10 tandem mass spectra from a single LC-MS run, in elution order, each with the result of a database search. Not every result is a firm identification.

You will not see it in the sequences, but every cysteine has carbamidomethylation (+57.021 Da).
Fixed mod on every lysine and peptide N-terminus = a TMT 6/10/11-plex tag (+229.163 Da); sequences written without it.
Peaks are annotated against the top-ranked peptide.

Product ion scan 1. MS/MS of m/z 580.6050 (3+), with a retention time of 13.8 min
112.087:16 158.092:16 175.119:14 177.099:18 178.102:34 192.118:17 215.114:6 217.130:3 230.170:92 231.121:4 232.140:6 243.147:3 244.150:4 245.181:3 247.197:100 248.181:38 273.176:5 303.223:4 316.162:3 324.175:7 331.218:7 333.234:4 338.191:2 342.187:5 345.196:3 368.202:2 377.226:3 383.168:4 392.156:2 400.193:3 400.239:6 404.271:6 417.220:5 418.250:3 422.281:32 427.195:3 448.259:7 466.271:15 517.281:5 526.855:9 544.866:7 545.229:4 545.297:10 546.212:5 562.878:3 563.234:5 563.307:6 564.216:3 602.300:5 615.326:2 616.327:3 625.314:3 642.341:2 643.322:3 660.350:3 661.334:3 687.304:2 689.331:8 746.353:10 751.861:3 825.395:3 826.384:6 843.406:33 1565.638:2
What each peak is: 112.087 is immonium R-NH3 | 158.092 is y1-NH3 | 175.119 is y1 | 215.114 is y2-NH3 | 230.170 is cleaved tag | 232.140 is y2 | 303.223 is a1 | 331.218 is b1 | 342.187 is y3-H2O | 400.193 is y4-NH3 | 400.239 is b2-H3PO4 | 417.220 is y4 | 427.195 is int PGSGQ | 602.300 is y6 | 643.322 is b4-H3PO4 | 689.331 is y7 | 746.353 is y8 | 825.395 is y9-H2O | 826.384 is y9-NH3 | 843.406 is y9
Assignment: TS[Phospho]NERPGSGQGQGR
Estimated probability: 95%
Elemental formula: C62[13C]4H112N24[15N]O28P | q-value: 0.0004 | Taxon: Homo sapiens

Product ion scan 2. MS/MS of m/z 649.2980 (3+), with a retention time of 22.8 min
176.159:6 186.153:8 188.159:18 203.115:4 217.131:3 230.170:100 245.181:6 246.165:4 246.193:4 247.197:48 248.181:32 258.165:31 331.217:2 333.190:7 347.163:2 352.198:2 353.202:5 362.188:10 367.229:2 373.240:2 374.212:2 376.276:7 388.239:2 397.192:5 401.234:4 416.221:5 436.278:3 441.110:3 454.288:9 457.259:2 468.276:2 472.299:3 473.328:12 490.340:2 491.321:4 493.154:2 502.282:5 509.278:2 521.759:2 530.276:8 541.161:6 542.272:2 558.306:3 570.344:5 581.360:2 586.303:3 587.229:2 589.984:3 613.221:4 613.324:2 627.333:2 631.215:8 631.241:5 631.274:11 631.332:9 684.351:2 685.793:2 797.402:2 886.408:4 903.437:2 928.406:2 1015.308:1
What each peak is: 230.170 is cleaved tag | 373.240 is a2 | 376.276 is y1 | 401.234 is b2 | 473.328 is y2 | 502.282 is a3 | 521.759 is b8^2+ | 530.276 is b3 | 627.333 is b4 | 684.351 is b5 | 886.408 is b7
Assignment: GNEPGSDRS[Phospho]PS[Phospho]PK
Estimated probability: 90%
Elemental formula: C69[13C]8H128N20[15N]2O32P2 | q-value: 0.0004 | Taxon: Homo sapiens

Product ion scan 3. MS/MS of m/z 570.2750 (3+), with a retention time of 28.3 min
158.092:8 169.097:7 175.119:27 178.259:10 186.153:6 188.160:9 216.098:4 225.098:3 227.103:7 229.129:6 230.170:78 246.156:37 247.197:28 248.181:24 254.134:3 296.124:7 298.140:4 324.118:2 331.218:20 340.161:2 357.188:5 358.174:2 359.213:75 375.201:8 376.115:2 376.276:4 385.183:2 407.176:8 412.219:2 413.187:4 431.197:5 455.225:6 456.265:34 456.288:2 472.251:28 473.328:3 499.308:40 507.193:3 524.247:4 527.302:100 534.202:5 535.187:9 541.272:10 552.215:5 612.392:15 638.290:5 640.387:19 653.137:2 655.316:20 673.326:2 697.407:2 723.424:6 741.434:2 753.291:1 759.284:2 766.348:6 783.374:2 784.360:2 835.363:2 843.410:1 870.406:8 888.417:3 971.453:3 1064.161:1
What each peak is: 158.092 is y1-NH3 | 169.097 is int PA | 175.119 is y1 | 216.098 is int SQ | 227.103 is int PE | 229.129 is y2-NH3 | 230.170 is cleaved tag | 246.156 is y2 | 298.140 is int PEA | 331.218 is a1 | 357.188 is y3-H2O | 358.174 is y3-NH3 | 359.213 is b1 | 375.201 is y3 | 455.225 is y4-NH3 | 456.265 is b2 | 472.251 is y4 | 499.308 is a3 | 527.302 is b3 | 541.272 is y5-H3PO4 | 612.392 is a4 | 640.387 is b4 | 655.316 is y6-H3PO4 | 723.424 is b5-H2O | 741.434 is b5 | 753.291 is y6 | 783.374 is y7-H3PO4 | 870.406 is y8-H3PO4 | 971.453 is y9-H3PO4
Assignment: EPAITSQNS[Phospho]PEAR
Estimated probability: 85%
Competing matches: EPAITS[Phospho]QNSPEAR, probability 10%
The doubt is over which residue is modified.
Elemental formula: C65[13C]4H115N19[15N]O28P | Taxon: Homo sapiens

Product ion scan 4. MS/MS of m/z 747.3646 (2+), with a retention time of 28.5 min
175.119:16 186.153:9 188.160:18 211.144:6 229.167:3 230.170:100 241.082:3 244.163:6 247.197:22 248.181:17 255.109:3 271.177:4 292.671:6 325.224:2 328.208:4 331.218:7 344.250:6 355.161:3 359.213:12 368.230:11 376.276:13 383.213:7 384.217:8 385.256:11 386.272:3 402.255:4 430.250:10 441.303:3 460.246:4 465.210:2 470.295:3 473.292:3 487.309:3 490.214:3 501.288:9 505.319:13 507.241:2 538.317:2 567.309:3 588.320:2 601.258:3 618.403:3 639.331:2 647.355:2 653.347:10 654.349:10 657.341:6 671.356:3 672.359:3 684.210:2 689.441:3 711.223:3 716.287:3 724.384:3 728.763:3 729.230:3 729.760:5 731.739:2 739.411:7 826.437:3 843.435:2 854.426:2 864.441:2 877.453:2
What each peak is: 175.119 is y1 | 230.170 is cleaved tag | 271.177 is y2-NH3 | 331.218 is a1 | 355.161 is int PAGE | 359.213 is b1 | 368.230 is y3-NH3 | 385.256 is y3 | 402.255 is a2 | 430.250 is b2 | 473.292 is a3 | 501.288 is b3 | 588.320 is b4 | 657.341 is b5-H3PO4 | 739.411 is y7
Assignment: EAASS[Phospho]PAGEPLR
Estimated probability: 90%
Competing matches: EAAS[Phospho]SPAGEPLR, probability 10%
The doubt is over which residue is modified.
Elemental formula: C57[13C]4H102N16[15N]O24P | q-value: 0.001 | Taxon: Homo sapiens

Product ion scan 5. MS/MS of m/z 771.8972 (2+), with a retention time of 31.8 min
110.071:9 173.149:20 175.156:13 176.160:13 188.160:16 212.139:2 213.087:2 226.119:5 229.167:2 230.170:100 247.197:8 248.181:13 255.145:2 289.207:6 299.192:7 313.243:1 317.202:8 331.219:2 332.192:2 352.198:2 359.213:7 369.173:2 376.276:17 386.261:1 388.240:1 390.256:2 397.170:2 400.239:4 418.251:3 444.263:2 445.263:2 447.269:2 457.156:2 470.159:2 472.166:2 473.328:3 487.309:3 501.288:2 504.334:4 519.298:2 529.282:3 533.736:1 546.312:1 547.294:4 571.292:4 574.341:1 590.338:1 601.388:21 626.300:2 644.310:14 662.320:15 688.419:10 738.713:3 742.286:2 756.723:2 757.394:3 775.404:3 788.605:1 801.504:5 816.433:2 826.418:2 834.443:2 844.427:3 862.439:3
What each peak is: 230.170 is cleaved tag | 369.173 is a1 | 376.276 is y1 | 397.170 is b1 | 400.239 is b2-H3PO4 | 487.309 is y2-NH3 | 504.334 is y2 | 529.282 is b3-H3PO4 | 601.388 is y3 | 644.310 is b4-H3PO4 | 688.419 is y4 | 742.286 is b4 | 757.394 is b5-H3PO4 | 801.504 is y5 | 844.427 is b6-H3PO4
Assignment: S[Phospho]TEDLSPQK
Estimated probability: 50%
Competing matches: ST[Phospho]EDLSPQK, probability 35%; STEDLS[Phospho]PQK, probability 15%
The doubt is over which residue is modified.
Taxon: Homo sapiens

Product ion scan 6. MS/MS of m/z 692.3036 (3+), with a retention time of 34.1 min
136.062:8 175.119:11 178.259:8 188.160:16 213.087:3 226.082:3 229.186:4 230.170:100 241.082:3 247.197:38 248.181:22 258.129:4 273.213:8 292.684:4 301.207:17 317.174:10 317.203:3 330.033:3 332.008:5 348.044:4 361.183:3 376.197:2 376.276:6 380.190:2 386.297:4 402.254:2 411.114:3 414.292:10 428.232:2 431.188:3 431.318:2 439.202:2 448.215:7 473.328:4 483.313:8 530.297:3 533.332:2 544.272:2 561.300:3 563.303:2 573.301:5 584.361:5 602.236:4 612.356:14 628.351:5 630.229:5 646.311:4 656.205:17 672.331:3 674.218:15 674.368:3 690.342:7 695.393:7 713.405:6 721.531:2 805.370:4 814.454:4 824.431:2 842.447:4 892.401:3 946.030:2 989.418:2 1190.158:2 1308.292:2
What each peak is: 175.119 is y1 | 230.170 is cleaved tag | 273.213 is a1 | 301.207 is b1 | 361.183 is y3 | 386.297 is a2 | 414.292 is b2 | 431.188 is y4-NH3 | 448.215 is y4 | 483.313 is b3-H3PO4 | 544.272 is y5-NH3 | 561.300 is y5 | 612.356 is b4-H3PO4 | 672.331 is y6-H2O | 690.342 is y6 | 713.405 is b5-H3PO4 | 805.370 is y7 | 842.447 is b6-H3PO4 | 892.401 is y8 | 989.418 is y9-NH3
Assignment: AIS[Phospho]ETEENSDELSGER
Estimated probability: 90%
Competing matches: AISET[Phospho]EENSDELSGER, probability 10%
The doubt is over which residue is modified.
Elemental formula: C77[13C]4H133N21[15N]O39P | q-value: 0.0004 | Taxon: Homo sapiens

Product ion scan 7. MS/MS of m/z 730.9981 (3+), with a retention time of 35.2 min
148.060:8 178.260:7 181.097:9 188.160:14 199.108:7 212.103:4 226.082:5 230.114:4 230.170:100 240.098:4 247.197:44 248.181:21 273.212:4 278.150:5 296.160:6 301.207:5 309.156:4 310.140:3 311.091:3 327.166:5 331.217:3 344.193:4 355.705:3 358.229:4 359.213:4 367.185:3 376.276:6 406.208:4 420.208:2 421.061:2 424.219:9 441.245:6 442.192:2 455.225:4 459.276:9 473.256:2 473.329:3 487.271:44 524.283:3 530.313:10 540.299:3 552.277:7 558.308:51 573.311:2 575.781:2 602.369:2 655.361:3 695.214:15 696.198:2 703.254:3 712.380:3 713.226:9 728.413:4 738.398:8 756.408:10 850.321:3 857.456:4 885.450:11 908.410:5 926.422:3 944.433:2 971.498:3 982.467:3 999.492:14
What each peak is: 148.060 is y1 | 230.170 is cleaved tag | 273.212 is a1 | 278.150 is int PPT-H2O | 296.160 is int PPT | 301.207 is b1 | 309.156 is int PTQ-H2O | 327.166 is int PTQ | 358.229 is b2 | 424.219 is int PPTQ | 442.192 is int PTEN | 455.225 is int PTQQ | 459.276 is a3 | 487.271 is b3 | 530.313 is a4 | 540.299 is b4-H2O | 552.277 is int PPTQQ | 558.308 is b4 | 655.361 is b5 | 728.413 is a6 | 738.398 is b6-H2O | 756.408 is b6 | 857.456 is a7 | 885.450 is b7 | 926.422 is y9-H3PO4 | 971.498 is a8 | 982.467 is b8-NH3 | 999.492 is b8
Assignment: AGEAPTENPAPPTQQS[Phospho]SAE
Estimated probability: 45%
Competing matches: AGEAPTENPAPPTQQSS[Phospho]AE, probability 40%; AGEAPTENPAPPT[Phospho]QQSSAE, probability 10%
The doubt is over which residue is modified.
Taxon: Homo sapiens

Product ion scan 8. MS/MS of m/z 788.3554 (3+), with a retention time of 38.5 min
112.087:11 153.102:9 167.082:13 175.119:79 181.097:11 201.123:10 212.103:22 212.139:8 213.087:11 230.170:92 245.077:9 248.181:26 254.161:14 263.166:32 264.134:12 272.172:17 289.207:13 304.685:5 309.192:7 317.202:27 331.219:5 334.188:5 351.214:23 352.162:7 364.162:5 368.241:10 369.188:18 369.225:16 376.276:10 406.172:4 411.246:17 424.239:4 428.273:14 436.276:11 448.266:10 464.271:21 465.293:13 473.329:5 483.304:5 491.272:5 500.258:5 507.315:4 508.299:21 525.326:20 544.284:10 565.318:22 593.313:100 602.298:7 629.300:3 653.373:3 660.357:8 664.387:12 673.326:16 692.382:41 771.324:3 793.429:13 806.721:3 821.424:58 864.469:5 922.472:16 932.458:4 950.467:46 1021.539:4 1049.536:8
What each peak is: 112.087 is immonium R-NH3 | 175.119 is y1 | 212.103 is int PN | 230.170 is cleaved tag | 254.161 is int PR | 263.166 is y4^2+ | 289.207 is a1 | 304.685 is y5-H3PO4^2+ | 317.202 is b1 | 331.219 is y2 | 351.214 is int PPR | 411.246 is y3-NH3 | 428.273 is y3 | 436.276 is a2 | 464.271 is b2 | 507.315 is y4-H2O | 508.299 is y4-NH3 | 525.326 is y4 | 565.318 is a3 | 593.313 is b3 | 664.387 is a4 | 692.382 is b4 | 793.429 is a5 | 821.424 is b5 | 922.472 is a6 | 932.458 is b6-H2O | 950.467 is b6 | 1021.539 is a7 | 1049.536 is b7
Assignment: SFEVEEVET[Phospho]PNST[Phospho]PPRR
Estimated probability: 50%
Competing matches: SFEVEEVETPNS[Phospho]T[Phospho]PPRR, probability 45%
The doubt is over which residue is modified.
Taxon: Homo sapiens

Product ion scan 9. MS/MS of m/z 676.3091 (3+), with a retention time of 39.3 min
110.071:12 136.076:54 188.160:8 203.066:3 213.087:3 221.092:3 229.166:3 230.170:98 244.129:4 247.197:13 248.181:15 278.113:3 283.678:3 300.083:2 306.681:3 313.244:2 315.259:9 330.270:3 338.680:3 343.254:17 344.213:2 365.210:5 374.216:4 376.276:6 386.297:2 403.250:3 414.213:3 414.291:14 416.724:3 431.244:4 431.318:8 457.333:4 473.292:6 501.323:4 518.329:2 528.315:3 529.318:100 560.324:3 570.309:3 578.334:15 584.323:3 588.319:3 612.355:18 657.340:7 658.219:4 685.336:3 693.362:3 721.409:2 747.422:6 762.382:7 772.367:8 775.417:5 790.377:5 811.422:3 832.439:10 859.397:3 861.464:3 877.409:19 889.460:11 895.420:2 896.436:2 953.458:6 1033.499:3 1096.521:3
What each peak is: 136.076 is immonium Y | 203.066 is y2-H2O | 221.092 is int YG | 230.170 is cleaved tag | 278.113 is int YGG | 315.259 is a1 | 343.254 is b1 | 386.297 is a2 | 414.291 is b2 | 473.292 is int DK | 501.323 is a3 | 529.318 is b3 | 560.324 is y3-H2O | 578.334 is y3 | 588.319 is int DKD | 612.355 is b4-CH4SO | 693.362 is y4 | 762.382 is y5-H3PO4 | 775.417 is b5-CH4SO | 832.439 is b6-CH4SO | 877.409 is y6-H3PO4 | 889.460 is b7-CH4SO | 896.436 is b6 | 953.458 is b7 | 1033.499 is y8-H3PO4
Assignment: LADM[Oxidation]YGGVDS[Phospho]DKDS
Estimated probability: 98%
Elemental formula: C76[13C]8H134N17[15N]2O34PS | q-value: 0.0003 | Taxon: Homo sapiens

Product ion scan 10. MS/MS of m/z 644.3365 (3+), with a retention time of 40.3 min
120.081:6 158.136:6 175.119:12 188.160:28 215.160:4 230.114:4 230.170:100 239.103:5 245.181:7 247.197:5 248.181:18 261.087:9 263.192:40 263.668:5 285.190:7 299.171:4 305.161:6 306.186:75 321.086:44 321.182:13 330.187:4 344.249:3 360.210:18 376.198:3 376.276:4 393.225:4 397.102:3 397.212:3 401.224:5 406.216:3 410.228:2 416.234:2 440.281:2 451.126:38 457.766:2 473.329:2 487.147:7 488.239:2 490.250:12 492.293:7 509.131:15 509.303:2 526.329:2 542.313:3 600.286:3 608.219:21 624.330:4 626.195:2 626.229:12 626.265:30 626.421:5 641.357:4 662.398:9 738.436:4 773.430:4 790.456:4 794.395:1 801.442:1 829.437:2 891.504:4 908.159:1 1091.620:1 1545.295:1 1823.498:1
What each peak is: 120.081 is immonium F | 175.119 is y1 | 230.170 is cleaved tag | 263.668 is b3-H3PO4^2+ | 305.161 is y2-NH3 | 321.182 is b4-H3PO4^2+ | 376.198 is y3-NH3 | 393.225 is y3 | 440.281 is b2-NH3 | 492.293 is y4 | 526.329 is b3-H3PO4 | 641.357 is b4-H3PO4 | 662.398 is y6 | 773.430 is y7-NH3 | 790.456 is y7 | 829.437 is b6-H3PO4 | 891.504 is y8 | 1091.620 is y10
Assignment: RAS[Phospho]DTSLTQGIVAFR
Estimated probability: 90%
Elemental formula: C77[13C]4H137N23[15N]O28P | Taxon: Homo sapiens

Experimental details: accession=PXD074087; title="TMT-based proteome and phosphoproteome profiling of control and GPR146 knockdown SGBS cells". The origin of the sample is Homo sapiens. Experimental condition: strain: SGBS; material: preadipocyte cells; extract: TiO2-enriched phosphopeptides; multiplexed conditions: control and GPR146 knockdown, 3 replicates each. Protein cleavage by trypsin. Fragment spectra were generated by HCD and measured on Orbitrap Fusion Lumos.